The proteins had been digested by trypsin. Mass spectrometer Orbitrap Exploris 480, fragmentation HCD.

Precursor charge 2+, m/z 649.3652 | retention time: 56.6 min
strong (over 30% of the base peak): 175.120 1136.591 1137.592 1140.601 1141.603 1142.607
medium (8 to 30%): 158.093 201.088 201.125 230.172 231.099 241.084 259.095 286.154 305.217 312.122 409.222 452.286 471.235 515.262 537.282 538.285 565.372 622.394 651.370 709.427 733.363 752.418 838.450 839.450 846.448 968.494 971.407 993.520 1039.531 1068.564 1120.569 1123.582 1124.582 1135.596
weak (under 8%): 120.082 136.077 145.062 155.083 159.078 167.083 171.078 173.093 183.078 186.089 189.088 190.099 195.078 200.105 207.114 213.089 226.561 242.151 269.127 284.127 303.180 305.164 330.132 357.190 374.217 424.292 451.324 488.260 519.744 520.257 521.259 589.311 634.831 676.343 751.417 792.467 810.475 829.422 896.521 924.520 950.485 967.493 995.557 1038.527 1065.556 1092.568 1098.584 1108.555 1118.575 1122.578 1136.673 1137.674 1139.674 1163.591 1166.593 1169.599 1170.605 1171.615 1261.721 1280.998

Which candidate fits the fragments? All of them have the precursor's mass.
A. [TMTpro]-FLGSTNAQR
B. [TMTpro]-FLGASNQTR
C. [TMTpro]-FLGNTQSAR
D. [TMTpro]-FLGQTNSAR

A, i.e. [TMTpro]-FLGSTNAQR. How many b and y ions match? 15 for A, 7 for B, 7 for C and 7 for D.

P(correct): 0.99
Peak identities: 120.08 [Imm-F]; 158.09 [y1-NH3]; 175.12 [y1]; 286.15 [y2-NH3]; 303.18 [y2]; 305.22 [tag ion]; 357.19 [y3-NH3]; 374.22 [y3]; 424.29 [a1]; 452.29 [b1]; 471.24 [y4-NH3]; 488.26 [y4]; 565.37 [b2]; 589.31 [y5]; 622.39 [b3]; 676.34 [y6]; 709.43 [b4]; 733.36 [y7]; 792.47 [b5-H2O]; 810.48 [b5]; 829.42 [y8-NH3]; 846.45 [y8]; 896.52 [a6]; 924.52 [b6]; 995.56 [b7]